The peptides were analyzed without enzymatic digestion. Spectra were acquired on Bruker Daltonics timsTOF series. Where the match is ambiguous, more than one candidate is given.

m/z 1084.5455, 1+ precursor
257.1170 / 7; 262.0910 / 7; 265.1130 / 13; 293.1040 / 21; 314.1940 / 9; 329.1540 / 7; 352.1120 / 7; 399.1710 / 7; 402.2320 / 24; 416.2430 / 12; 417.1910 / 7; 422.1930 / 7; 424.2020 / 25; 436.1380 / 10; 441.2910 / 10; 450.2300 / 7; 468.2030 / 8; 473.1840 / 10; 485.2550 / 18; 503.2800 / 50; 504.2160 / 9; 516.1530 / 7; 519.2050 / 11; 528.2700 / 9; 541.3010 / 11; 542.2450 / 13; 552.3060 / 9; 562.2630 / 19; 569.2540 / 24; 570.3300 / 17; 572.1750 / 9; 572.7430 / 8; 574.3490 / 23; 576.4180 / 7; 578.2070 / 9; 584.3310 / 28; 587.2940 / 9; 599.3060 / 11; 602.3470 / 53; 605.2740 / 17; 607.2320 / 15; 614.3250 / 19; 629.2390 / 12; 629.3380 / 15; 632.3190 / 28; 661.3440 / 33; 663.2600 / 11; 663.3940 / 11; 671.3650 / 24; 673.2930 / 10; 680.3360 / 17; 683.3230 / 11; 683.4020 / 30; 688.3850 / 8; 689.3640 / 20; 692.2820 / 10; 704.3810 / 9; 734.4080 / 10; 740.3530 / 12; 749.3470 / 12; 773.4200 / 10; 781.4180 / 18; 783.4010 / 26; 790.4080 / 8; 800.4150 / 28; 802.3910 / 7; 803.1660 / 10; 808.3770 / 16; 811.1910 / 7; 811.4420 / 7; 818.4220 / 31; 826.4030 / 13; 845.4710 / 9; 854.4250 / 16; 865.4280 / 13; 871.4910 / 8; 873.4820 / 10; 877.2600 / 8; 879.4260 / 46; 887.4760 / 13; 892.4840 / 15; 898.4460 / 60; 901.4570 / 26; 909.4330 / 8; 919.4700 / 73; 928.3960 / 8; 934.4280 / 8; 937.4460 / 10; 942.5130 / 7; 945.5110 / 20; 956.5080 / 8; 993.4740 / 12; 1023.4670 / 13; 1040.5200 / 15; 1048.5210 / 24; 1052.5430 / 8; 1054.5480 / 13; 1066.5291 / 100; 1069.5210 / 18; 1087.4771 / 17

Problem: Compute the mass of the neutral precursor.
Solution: The m/z less the proton mass (1.00728), all multiplied by 1, is 1083.538 Da.

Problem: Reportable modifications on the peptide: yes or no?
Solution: No modifications to list.

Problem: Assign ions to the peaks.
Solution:
1066.53 precursor-H2O
919.47 b9
898.45 y8
602.35 b6
503.28 b5
818.42 b8
800.42 b8-H2O
584.33 b6-H2O
901.46 b9-H2O
671.37 b7-H2O
402.23 b4
574.35 a6
416.24 internal VKST
683.32 y6
417.19 internal TVSE

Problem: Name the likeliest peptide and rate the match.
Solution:
- SVKSTVSETF (99%)